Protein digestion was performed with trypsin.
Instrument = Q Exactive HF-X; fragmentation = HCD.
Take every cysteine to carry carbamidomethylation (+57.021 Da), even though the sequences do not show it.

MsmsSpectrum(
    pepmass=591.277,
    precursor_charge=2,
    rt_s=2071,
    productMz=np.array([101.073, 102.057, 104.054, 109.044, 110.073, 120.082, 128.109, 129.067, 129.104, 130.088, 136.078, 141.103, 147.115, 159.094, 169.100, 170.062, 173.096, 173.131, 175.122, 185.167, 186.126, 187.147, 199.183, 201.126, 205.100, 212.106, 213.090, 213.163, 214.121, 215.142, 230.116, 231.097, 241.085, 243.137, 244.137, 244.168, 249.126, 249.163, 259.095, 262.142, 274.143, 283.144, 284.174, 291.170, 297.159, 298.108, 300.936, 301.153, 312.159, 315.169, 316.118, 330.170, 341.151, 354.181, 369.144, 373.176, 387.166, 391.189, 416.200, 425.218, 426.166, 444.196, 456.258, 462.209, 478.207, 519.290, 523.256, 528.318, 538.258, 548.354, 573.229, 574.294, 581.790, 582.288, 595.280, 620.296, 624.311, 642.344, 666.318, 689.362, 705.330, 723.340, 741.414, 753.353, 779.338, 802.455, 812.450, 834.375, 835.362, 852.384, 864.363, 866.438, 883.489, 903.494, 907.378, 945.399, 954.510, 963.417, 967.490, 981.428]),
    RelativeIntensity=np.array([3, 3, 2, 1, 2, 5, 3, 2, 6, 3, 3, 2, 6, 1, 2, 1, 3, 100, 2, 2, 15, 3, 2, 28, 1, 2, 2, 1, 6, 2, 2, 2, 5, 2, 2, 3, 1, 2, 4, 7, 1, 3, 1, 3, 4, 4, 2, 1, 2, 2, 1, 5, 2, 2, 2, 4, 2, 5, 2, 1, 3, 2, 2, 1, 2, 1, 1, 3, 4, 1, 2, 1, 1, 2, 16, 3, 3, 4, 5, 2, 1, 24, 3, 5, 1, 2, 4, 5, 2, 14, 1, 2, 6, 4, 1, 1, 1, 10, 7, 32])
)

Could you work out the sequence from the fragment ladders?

A neutral mass of 1180.539 Da follows from the precursor at m/z 591.277 with charge 2+.

The y-ion series, read from the C-terminus, with a start of 19.018 (water plus a proton):
y1 147.115: +128.097 = K
y2 262.142: +115.027 = D
y3 391.189: +129.047 = E
y4 538.258: +147.069 = F
y5 595.280: +57.022 = G
y6 666.318: +71.038 = A
y7 723.340: +57.022 = G
y8 852.384: +129.044 = E
y9 981.428: +129.044 = E
Mass difference, last y ion to MH+: 200.12 = possibly L/I + S, or T + V

b series, reading in from the N-terminus, initial value a proton (1.007):
b2 201.126: +200.119 = possibly L/I + S, or T + V
b3 330.170: +129.044 = E

The steps fix [gap 200.119]EEGAGFEDK, where a mass stands for residues that they leave open.

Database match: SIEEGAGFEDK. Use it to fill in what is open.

200.119: SI, 200.116 by calculation
Whole peptide: calculated 1180.525 Da, measured 1180.539.

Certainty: 0.99
Marked peaks:
  101.073 int GA-CO
  102.057 imm E
  120.082 imm F
  129.067 int GA
  129.104 y1-H2O
  130.088 y1-NH3
  147.115 y1
  173.131 a2
  201.126 b2
  205.100 int GF
  215.142 int IE-CO
  241.085 int EE-H2O
  243.137 int IE
  259.095 int EE
  262.142 y2
  298.108 int EEG-H2O
  312.159 b3-H2O
  316.118 int EEG
  330.170 b3
  373.176 y3-H2O
  391.189 y3
  538.258 y4
  595.280 y5
  666.318 y6
  705.330 y7-H2O
  723.340 y7
  834.375 y8-H2O
  835.362 y8-NH3
  852.384 y8
  963.417 y9-H2O
  981.428 y9